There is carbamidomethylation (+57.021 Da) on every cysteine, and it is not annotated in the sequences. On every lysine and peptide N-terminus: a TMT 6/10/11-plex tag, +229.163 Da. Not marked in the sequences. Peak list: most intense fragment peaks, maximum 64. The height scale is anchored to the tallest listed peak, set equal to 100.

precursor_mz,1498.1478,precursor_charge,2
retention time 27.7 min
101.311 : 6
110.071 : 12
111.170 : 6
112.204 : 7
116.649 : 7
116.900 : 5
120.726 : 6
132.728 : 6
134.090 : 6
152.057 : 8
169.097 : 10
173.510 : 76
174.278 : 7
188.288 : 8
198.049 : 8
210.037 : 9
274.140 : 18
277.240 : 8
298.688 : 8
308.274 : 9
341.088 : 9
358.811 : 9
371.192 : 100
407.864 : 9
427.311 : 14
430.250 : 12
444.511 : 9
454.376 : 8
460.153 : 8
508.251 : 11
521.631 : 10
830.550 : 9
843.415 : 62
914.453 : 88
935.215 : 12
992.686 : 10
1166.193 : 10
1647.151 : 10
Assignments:
274.140	y3 +PAS
371.192	y4 +P
508.251	y5 +H
430.250	b2 +AE
843.415	b6
914.453	b7 +A
169.097	internal AP
110.071	Imm-H
Possible sequences:
1. AEGNNQAPGEEEEEEEEATNTHPPAS (uncertain)
Measured neutral mass: 2994.281 Da

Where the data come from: The specimen is from Homo sapiens. Conditions of this sample: material: pituitary tumour tissue; clinical group: non-functioning pituitary tumour; extract: TiO2 phosphopeptide enrichment; tmt channels: non-invasive/non-recurrent (126), invasive (127, 129), recurrent (130); fraction: bRPLC fraction 6. Digestion enzyme: trypsin. The spectra come from LTQ Orbitrap, and fragmentation was by HCD.